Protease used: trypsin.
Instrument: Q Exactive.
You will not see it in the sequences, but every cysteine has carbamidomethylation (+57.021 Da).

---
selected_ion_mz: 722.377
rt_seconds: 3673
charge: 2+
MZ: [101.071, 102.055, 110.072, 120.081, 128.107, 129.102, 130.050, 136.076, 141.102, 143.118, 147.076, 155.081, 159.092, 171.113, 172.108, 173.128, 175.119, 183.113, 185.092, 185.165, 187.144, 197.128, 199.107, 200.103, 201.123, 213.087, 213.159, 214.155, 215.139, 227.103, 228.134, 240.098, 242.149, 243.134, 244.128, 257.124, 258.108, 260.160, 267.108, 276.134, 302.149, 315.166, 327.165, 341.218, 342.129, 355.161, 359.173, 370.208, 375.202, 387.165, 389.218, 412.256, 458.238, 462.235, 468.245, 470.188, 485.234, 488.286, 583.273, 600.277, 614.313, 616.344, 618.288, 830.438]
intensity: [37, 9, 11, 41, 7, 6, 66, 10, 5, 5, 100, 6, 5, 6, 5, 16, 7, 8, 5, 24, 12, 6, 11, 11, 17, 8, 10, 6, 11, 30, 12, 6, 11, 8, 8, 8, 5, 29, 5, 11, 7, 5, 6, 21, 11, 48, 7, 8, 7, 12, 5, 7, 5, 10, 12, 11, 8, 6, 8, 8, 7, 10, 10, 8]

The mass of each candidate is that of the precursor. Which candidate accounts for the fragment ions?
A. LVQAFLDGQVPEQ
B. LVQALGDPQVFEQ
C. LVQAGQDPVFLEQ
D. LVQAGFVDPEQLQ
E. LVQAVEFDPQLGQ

Choice D, LVQAGFVDPEQLQ. Match counts for b and y ions: 4 for A, 4 for B, 4 for C, 8 for D and 4 for E.

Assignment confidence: high, 99%
Peaks accounted for: immonium Q 101.071; immonium E 102.055; immonium F 120.081; y(1)-NH3 130.050; y(1) 147.076; a(2) 185.165; b(2) 213.159; y(2)-H2O 242.149; y(2)-NH3 243.134; int QAG 257.124; y(2) 260.160; int AGF 276.134; b(3) 341.218; int DPE 342.129; int PEQ 355.161; y(3)-H2O 370.208; int AGFV 375.202; b(4) 412.256; int PEQL 468.245; int DPEQ 470.188; y(5) 614.313; b(6) 616.344; b(8) 830.438